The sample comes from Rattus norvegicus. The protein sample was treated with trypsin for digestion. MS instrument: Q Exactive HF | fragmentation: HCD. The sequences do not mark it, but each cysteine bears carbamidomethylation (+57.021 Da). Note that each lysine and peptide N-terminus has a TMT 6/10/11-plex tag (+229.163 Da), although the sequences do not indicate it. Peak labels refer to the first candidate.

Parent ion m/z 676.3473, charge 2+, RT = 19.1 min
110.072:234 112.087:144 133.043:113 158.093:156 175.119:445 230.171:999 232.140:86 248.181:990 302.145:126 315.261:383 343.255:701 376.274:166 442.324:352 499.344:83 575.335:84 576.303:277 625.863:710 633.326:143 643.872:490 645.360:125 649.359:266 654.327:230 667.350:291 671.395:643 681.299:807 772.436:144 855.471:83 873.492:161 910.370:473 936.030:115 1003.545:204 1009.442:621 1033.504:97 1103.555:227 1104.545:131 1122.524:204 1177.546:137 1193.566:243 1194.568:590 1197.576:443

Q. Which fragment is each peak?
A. 112.087 imm R-NH3 | 133.043 imm C(cam) | 158.093 y1-NH3 | 175.119 y1 | 230.171 cleaved tag | 232.140 y2 | 302.145 y3-NH3 | 315.261 a1 | 343.255 b1 | 442.324 b2 | 499.344 b3 | 667.350 p-H2O++ | 671.395 b5 | 681.299 y6 | 772.436 b6 | 855.471 b7-H2O | 873.492 b7 | 910.370 y9 | 1009.442 y10

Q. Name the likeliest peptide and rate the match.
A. LVGGDTTCSGR
Match probability: 99%

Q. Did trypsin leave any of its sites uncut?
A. Missed cleavages: none.

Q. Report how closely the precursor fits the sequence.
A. The expected m/z is 676.3455, making the error +2.7 ppm.

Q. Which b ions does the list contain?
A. b1, b2, b3, b5, b6 and b7.

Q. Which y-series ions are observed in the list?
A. y1, y2, y6, y9 and y10.